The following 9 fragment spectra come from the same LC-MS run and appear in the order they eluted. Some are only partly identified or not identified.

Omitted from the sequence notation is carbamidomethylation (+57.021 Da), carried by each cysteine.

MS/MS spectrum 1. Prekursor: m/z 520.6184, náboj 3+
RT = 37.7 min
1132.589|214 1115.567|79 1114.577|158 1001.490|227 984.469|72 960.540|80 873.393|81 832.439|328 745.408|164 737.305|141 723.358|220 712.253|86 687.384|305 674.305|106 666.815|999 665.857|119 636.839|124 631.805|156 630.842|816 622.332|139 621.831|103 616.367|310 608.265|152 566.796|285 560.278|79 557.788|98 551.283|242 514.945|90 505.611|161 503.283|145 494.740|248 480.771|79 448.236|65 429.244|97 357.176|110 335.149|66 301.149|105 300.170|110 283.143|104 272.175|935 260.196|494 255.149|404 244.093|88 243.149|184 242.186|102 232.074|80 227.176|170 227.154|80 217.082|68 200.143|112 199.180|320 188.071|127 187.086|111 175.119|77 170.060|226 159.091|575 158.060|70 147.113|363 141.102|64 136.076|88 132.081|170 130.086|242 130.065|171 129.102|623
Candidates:
  WIKGDKSELNEIK [high]
Modified residues: none; Intensity explained: 57%; Protein's organism: Mus musculus
Fragment matches:
1132.589|214[y10] 1115.567|79[y10-NH3] 1114.577|158[y10-H2O] 1001.490|227[none] 984.469|72[none] 960.540|80[y8] 873.393|81[none] 832.439|328[y7] 745.408|164[y6] 737.305|141[none] 723.358|220[none] 712.253|86[none] 687.384|305[y12^2] 674.305|106[none] 666.815|999[none] 665.857|119[none] 636.839|124[none] 631.805|156[none] 630.842|816[y11^2] 622.332|139[y11-NH3^2] 621.831|103[y11-H2O^2] 616.367|310[y5] 608.265|152[none] 566.796|285[y10^2] 560.278|79[none] 557.788|98[y10-H2O^2] 551.283|242[none] 514.945|90[prec-NH3^3] 505.611|161[none] 503.283|145[y4] 494.740|248[none] 480.771|79[y8^2] 448.236|65[none] 429.244|97[int(KGDK)] 357.176|110[int(ELN)] 335.149|66[none] 301.149|105[int(KGD)] 300.170|110[b2] 283.143|104[none] 272.175|935[a2] 260.196|494[y2] 255.149|404[none] 244.093|88[int(NE)] 243.149|184[b4^2] 242.186|102[y2-H2O] 232.074|80[none] 227.176|170[none] 227.154|80[none] 217.082|68[int(SE)] 200.143|112[none] 199.180|320[none] 188.071|127[none] 187.086|111[none] 175.119|77[none] 170.060|226[none] 159.091|575[W immonium] 158.060|70[none] 147.113|363[y1] 141.102|64[none] 136.076|88[none] 132.081|170[none] 130.086|242[y1-NH3] 130.065|171[none] 129.102|623[y1-H2O]

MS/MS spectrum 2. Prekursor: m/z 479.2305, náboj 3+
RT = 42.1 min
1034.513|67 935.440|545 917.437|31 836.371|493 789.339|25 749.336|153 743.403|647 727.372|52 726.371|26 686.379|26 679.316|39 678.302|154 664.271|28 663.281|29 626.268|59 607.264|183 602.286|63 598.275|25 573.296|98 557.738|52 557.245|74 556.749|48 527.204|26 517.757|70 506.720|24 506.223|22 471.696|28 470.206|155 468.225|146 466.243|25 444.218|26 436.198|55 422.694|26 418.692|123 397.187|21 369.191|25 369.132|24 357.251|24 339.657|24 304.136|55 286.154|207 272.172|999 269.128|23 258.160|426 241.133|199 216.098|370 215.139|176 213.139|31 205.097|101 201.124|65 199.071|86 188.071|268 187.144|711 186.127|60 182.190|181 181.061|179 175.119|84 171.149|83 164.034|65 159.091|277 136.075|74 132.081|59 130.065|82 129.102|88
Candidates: unidentified

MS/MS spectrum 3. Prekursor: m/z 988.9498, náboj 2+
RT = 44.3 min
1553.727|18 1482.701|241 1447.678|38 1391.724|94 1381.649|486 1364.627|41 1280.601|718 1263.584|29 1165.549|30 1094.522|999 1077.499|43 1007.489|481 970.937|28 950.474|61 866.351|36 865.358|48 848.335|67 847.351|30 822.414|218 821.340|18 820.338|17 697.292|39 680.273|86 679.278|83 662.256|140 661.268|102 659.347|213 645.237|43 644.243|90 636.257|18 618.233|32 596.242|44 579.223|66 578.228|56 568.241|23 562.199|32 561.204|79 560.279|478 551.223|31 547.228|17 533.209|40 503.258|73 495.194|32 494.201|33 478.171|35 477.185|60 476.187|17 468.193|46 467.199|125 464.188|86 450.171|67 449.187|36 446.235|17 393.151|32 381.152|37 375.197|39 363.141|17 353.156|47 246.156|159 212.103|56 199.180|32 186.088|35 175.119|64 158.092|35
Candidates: none found

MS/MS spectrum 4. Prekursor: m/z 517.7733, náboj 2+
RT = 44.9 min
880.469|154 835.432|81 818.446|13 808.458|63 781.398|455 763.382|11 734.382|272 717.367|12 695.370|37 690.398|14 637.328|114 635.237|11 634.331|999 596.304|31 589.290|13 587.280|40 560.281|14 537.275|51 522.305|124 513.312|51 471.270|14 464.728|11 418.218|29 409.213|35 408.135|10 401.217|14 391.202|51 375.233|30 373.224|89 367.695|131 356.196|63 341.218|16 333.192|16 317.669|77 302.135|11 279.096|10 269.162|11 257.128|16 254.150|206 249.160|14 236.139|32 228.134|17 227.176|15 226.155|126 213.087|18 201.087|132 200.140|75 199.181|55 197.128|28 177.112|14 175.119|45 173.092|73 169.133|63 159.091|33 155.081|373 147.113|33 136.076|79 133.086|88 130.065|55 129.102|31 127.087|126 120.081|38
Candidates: unidentified
Some peaks fit a peptide that may have been co-isolated: AETPDFSIR (2+, m/z 518.26): y1 at 175.119, b2 at 201.087, b3 at 302.135, y3 at 375.233, y4 at 522.305, y5 at 637.328, y6 at 734.382, y7 at 835.432

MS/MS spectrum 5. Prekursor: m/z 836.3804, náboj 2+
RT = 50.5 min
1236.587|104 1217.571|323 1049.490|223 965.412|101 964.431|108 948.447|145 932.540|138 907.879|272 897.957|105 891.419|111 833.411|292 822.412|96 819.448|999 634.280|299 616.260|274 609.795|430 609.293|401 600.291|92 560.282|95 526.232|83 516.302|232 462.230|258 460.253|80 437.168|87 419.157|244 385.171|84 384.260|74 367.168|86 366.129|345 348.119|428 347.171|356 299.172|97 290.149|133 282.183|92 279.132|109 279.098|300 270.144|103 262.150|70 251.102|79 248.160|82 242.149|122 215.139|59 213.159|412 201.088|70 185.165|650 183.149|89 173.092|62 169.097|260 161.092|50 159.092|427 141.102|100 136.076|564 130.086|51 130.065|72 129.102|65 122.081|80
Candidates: no reliable match

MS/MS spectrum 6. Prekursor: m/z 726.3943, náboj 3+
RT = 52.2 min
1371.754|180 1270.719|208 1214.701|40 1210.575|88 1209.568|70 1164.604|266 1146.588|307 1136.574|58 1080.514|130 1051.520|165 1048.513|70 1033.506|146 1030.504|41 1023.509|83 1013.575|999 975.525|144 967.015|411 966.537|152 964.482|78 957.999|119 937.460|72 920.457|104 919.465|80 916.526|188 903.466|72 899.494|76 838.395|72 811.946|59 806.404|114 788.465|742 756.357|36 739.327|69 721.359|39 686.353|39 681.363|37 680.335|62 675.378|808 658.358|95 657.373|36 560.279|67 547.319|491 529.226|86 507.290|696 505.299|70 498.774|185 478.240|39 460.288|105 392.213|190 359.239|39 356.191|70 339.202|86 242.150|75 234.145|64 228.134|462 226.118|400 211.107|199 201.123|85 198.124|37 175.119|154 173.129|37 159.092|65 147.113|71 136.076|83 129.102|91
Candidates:
  VQQAELHTGSLPQIQSTALR [high]
Modified residues: none; Intensity explained: 77%; Protein's organism: Mus musculus
Fragment matches:
1371.754|180[y13] 1270.719|208[y12] 1214.701|40[none] 1210.575|88[none] 1209.568|70[none] 1164.604|266[b11] 1146.588|307[b11-H2O] 1136.574|58[none] 1080.514|130[none] 1051.520|165[b10] 1048.513|70[none] 1033.506|146[b10-H2O] 1030.504|41[none] 1023.509|83[none] 1013.575|999[y9] 975.525|144[y18^2] 967.015|411[y18-NH3^2] 966.537|152[none] 964.482|78[b9] 957.999|119[none] 937.460|72[none] 920.457|104[none] 919.465|80[none] 916.526|188[y8] 903.466|72[none] 899.494|76[y8-NH3] 838.395|72[none] 811.946|59[none] 806.404|114[b7] 788.465|742[y7] 756.357|36[none] 739.327|69[none] 721.359|39[none] 686.353|39[b13-H2O^2] 681.363|37[none] 680.335|62[none] 675.378|808[y6] 658.358|95[y6-NH3] 657.373|36[y6-H2O] 560.279|67[none] 547.319|491[y5] 529.226|86[none] 507.290|696[y9^2] 505.299|70[none] 498.774|185[y9-NH3^2] 478.240|39[none] 460.288|105[y4] 392.213|190[none] 359.239|39[y3] 356.191|70[b3] 339.202|86[int(LPQ)] 242.150|75[int(QI)] 234.145|64[none] 228.134|462[b2] 226.118|400[int(PQ)] 211.107|199[b2-NH3] 201.123|85[int(SL)] 198.124|37[int(PQ-CO)] 175.119|154[y1] 173.129|37[int(SL-CO)] 159.092|65[none] 147.113|71[none] 136.076|83[none] 129.102|91[none]

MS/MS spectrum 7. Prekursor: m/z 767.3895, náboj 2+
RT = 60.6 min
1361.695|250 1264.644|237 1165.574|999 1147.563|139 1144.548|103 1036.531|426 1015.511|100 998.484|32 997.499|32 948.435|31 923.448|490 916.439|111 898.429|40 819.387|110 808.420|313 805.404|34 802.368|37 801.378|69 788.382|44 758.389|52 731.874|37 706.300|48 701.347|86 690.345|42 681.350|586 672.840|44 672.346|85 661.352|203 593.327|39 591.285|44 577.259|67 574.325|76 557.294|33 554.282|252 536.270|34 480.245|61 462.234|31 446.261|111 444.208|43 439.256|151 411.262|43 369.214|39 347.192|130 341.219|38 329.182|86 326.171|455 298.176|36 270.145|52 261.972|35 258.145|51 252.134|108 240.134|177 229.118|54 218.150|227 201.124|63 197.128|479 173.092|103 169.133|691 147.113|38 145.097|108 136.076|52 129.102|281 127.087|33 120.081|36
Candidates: unassigned

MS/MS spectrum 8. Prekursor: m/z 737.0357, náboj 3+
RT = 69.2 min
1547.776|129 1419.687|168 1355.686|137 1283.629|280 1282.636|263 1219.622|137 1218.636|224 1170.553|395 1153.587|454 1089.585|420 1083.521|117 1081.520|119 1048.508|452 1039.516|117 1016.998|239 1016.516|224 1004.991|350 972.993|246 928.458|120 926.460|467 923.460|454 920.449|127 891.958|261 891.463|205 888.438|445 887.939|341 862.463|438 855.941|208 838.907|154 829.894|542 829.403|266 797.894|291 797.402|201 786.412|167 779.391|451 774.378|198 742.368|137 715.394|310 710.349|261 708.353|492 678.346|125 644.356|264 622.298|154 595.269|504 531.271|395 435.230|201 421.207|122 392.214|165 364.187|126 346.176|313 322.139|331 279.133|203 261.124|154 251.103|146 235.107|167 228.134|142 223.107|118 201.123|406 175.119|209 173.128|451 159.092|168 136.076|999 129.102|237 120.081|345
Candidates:
  ISYAVQGAHEGGIFALCM[Oxidation]LR [high]
Modified residues: oxidation on M18; Intensity explained: 79%; Protein's organism: Mus musculus
Fragment matches:
1547.776|129[none] 1419.687|168[y12] 1355.686|137[y12-CH4SO] 1283.629|280[b13] 1282.636|263[y11] 1219.622|137[none] 1218.636|224[y11-CH4SO] 1170.553|395[b12] 1153.587|454[y10] 1089.585|420[y10-CH4SO] 1083.521|117[none] 1081.520|119[none] 1048.508|452[y19^2] 1039.516|117[none] 1016.998|239[none] 1016.516|224[none] 1004.991|350[y18^2] 972.993|246[y18-CH4SO^2] 928.458|120[none] 926.460|467[y7] 923.460|454[y17^2] 920.449|127[none] 891.958|261[y17-CH4SO^2 M+1] 891.463|205[y17-CH4SO^2] 888.438|445[b17^2 M+1] 887.939|341[b17^2] 862.463|438[y7-CH4SO] 855.941|208[none] 838.907|154[none] 829.894|542[y15-NH3^2] 829.403|266[y15-H2O^2] 797.894|291[none] 797.402|201[none] 786.412|167[none] 779.391|451[y6] 774.378|198[y14^2] 742.368|137[b15-H2O^2] 715.394|310[y6-CH4SO] 710.349|261[y12^2] 708.353|492[y5] 678.346|125[y12-CH4SO^2] 644.356|264[y5-CH4SO] 622.298|154[none] 595.269|504[y4] 531.271|395[y4-CH4SO] 435.230|201[none] 421.207|122[int(SYAV)] 392.214|165[none] 364.187|126[b3] 346.176|313[b3-H2O] 322.139|331[int(SYA)] 279.133|203[none] 261.124|154[none] 251.103|146[int(SY)] 235.107|167[int(YA)] 228.134|142[int(VQ)] 223.107|118[int(SY-CO)] 201.123|406[b2] 175.119|209[y1] 173.128|451[a2] 159.092|168[none] 136.076|999[Y immonium] 129.102|237[none] 120.081|345[F immonium]

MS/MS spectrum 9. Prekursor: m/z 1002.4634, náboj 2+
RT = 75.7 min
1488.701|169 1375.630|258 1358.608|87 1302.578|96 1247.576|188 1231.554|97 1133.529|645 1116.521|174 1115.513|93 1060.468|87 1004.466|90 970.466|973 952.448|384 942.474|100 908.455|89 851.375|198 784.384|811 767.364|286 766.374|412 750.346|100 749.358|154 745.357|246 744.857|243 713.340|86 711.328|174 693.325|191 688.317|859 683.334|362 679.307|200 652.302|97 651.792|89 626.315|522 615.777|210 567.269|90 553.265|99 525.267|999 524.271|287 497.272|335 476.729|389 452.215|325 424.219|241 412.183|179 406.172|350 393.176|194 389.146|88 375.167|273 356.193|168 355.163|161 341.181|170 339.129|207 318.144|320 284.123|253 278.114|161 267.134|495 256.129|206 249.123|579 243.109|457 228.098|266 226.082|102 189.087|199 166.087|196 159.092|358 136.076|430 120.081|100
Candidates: not identified

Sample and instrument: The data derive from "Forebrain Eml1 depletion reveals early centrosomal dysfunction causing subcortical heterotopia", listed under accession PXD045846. The sample derives from Mus musculus. Experimental condition: strain: Neuro2A; material: cells; genotype: BioID-EML1 wild type; treatment: biotin; dose: 0.05 mM; extract: streptavidin pull-down of biotinylated proteins. Digestion protease: trypsin. These are HCD spectra acquired on Q Exactive.